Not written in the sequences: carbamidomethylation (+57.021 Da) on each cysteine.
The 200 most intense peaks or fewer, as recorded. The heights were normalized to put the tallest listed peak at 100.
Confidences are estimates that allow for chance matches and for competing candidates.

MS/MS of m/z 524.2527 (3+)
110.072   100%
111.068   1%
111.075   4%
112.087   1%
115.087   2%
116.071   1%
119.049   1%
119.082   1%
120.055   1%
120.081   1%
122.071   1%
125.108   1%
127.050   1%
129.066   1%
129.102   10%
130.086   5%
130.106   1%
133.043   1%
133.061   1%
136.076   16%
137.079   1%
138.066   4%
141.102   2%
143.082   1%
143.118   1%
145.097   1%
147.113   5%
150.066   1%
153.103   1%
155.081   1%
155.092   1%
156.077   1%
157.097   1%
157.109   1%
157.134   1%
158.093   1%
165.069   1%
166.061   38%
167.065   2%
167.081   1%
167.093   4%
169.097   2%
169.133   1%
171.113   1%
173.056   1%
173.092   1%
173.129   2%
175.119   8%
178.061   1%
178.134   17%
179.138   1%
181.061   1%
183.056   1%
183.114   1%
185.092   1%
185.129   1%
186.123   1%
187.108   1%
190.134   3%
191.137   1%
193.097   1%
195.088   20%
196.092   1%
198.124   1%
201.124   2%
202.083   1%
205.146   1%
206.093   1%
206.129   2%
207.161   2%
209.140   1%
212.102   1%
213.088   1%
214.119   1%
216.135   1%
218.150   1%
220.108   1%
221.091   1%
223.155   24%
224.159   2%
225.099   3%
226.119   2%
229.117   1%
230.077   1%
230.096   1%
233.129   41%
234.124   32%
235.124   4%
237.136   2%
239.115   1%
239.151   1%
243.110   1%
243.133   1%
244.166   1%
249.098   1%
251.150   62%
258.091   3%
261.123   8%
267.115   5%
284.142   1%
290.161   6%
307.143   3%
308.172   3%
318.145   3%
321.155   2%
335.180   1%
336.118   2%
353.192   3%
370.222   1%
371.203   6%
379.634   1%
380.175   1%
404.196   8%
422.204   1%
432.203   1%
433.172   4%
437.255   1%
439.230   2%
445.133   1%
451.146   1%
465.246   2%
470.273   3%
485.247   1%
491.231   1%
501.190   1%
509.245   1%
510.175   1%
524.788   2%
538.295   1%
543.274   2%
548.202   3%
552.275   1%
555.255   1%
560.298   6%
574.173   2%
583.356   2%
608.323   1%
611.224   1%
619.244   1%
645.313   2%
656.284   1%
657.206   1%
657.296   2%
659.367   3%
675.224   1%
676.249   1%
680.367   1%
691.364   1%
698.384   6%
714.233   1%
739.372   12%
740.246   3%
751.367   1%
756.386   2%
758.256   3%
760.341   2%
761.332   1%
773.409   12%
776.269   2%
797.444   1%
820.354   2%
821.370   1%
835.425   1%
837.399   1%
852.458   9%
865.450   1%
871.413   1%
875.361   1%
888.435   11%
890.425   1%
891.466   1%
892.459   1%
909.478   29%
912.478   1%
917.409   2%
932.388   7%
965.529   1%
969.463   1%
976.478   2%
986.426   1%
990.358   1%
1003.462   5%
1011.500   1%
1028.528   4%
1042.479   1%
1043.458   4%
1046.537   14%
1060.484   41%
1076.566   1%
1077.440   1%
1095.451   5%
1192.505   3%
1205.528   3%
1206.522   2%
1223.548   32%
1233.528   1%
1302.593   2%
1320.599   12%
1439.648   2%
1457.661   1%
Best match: LHPYGDDNVRPCK (secure)
Mods: only the fixed ones
Formula: C67H103N21O21S
Calculated mass: 1569.7358 Da
Intensity explained: 55%
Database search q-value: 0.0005
Measured neutral mass: 1569.736 Da
Order taken from the database: none
Annotated peaks: {"110.072": "immonium H", "251.150": "b2", "233.129": "internal PY-CO", "1060.484": "y9", "1223.548": "y10", "223.155": "a2", "136.076": "immonium Y", "773.409": "y6", "1320.599": "y11", "888.435": "y7", "129.102": "y1-H2O", "261.123": "internal PY", "404.196": "y3", "560.298": "y4", "147.113": "y1", "1003.462": "y8", "130.086": "y1-NH3", "111.075": "immonium H iso1", "433.172": "internal PYGD", "1043.458": "y9-NH3", "258.091": "internal PC", "659.367": "y5", "318.145": "internal PYG", "548.202": "internal PYGDD", "1205.528": "y10-H2O", "307.143": "y2", "224.159": "a2 iso1", "1206.522": "y10-H2O iso1", "1439.648": "y12-H2O", "756.386": "y6-NH3", "543.274": "y4-NH3", "336.118": "internal YGD", "1302.593": "y11-H2O", "221.091": "internal YG", "871.413": "y7-NH3", "112.087": "immonium R-NH3", "1042.479": "y9-H2O", "485.247": "internal DNVR", "230.096": "internal PC-CO", "451.146": "internal YGDD", "137.079": "immonium Y iso1", "186.123": "internal NV-CO", "370.222": "internal NVR", "133.043": "immonium C(cam)", "202.083": "internal DN-CO", "173.056": "internal GD", "1457.661": "y12", "130.106": "y1-H2O iso1", "193.097": "internal YG-CO", "230.077": "internal DN", "214.119": "internal NV"}

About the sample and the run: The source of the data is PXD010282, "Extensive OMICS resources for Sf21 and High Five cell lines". Species listed for the study: Spodoptera frugiperda and Trichoplusia ni. Sample conditions: strain: Sf21; material: cells; extract: tryptic peptides, high pH reversed-phase prefractionated; method: MaxQuant Andromeda peak list, HCD FTMS. Enzyme used for proteolysis: trypsin. Fragment m/z values are singly charged equivalents where a charge could be assigned, and as recorded otherwise.